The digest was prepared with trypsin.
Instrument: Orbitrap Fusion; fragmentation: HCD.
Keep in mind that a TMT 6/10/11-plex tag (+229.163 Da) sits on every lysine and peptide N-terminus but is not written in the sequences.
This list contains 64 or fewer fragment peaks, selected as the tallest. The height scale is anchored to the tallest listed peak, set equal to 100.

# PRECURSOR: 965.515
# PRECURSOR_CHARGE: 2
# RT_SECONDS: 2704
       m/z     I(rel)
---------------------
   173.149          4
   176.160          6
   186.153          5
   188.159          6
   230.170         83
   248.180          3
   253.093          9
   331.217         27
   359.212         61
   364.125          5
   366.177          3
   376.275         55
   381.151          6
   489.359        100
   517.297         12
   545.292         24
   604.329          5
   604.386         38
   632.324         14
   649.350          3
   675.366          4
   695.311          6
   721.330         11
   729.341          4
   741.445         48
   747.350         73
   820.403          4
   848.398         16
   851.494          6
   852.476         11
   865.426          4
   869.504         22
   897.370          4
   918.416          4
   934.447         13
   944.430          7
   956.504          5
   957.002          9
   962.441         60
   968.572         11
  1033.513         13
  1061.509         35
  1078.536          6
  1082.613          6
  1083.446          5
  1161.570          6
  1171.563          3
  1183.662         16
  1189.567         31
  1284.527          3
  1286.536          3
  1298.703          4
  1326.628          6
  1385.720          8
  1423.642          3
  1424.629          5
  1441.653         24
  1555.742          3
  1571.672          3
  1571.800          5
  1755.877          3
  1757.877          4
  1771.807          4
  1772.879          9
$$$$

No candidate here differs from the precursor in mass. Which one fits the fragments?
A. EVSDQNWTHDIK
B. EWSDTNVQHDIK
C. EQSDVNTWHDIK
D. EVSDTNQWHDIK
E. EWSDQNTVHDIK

EWSDTNVQHDIK, listed as B. b and y ions matched: 11 for A, 21 for B, 10 for C, 11 for D and 16 for E.

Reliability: probable, 90%
Fragment matches: 230.17 -> whole tag, 253.09 -> internal HD, 331.22 -> a(1), 359.21 -> b(1), 366.18 -> internal HDI, 376.28 -> y(1), 381.15 -> internal QHD, 489.36 -> y(2), 517.30 -> a(2), 545.29 -> b(2), 604.33 -> a(3), 604.39 -> y(3), 632.32 -> b(3), 721.33 -> b(10)²⁺, 729.34 -> b(4)-H2O, 741.45 -> y(4), 747.35 -> b(4), 820.40 -> a(5), 848.40 -> b(5), 851.49 -> y(5)-H2O, 852.48 -> y(5)-NH3, 869.50 -> y(5), 934.45 -> a(6), 944.43 -> b(6)-H2O, 956.50 -> parent-H2O²⁺, 957.00 -> parent-H2O²⁺ iso1, 962.44 -> b(6), 968.57 -> y(6), 1033.51 -> a(7), 1061.51 -> b(7), 1082.61 -> y(7), 1161.57 -> a(8), 1171.56 -> b(8)-H2O, 1183.66 -> y(8), 1189.57 -> b(8), 1326.63 -> b(9), 1385.72 -> y(10), 1423.64 -> b(10)-H2O, 1424.63 -> b(10)-NH3, 1441.65 -> b(10), 1571.80 -> y(11)